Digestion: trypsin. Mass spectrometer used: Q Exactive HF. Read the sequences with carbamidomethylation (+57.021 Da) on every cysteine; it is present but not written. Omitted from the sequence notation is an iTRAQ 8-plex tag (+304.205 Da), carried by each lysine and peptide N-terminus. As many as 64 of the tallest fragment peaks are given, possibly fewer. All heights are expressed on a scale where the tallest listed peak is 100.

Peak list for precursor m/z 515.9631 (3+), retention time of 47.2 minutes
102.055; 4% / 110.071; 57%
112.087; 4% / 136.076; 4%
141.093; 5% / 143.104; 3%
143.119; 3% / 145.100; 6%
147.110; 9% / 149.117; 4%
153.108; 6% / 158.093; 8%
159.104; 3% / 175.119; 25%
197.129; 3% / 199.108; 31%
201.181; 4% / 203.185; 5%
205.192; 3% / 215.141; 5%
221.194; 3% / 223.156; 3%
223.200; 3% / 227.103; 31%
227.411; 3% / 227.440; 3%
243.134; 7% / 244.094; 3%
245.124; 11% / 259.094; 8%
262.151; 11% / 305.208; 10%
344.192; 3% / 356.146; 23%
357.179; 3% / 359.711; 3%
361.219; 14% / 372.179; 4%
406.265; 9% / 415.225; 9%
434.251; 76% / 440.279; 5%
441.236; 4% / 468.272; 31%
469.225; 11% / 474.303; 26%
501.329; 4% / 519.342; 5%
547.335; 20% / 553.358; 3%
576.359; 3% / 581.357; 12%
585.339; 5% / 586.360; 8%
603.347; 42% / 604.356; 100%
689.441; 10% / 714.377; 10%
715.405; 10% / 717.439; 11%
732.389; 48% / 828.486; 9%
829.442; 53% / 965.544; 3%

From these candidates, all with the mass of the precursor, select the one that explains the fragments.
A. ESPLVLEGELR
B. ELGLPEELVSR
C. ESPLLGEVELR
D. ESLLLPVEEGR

Option B: ELGLPEELVSR. Compare the matched b and y ions: 2 for A, 12 for B, 2 for C and 2 for D.

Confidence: very high
Labelled peaks: 102.06 immonium E, 112.09 immonium R-NH3, 158.09 y1-NH3+, 175.12 y1+, 199.11 internal-PE-CO, 215.14 internal-EL-CO, 227.10 internal-PE, 243.13 internal-EL, 245.12 y2-NH3+, 259.09 internal-EE, 262.15 y2+, 344.19 y3-NH3+, 356.15 internal-PEE, 361.22 y3+, 372.18 internal-EEL, 406.27 a1+, 415.23 y7++, 434.25 b1+, 469.23 internal-LPEE, 474.30 y4+, 519.34 a2+, 547.34 b2+, 576.36 a3+, 585.34 y5-H2O+, 603.35 y5+, 604.36 b3+, 714.38 y6-H2O+, 717.44 b4+, 732.39 y6+, 829.44 y7+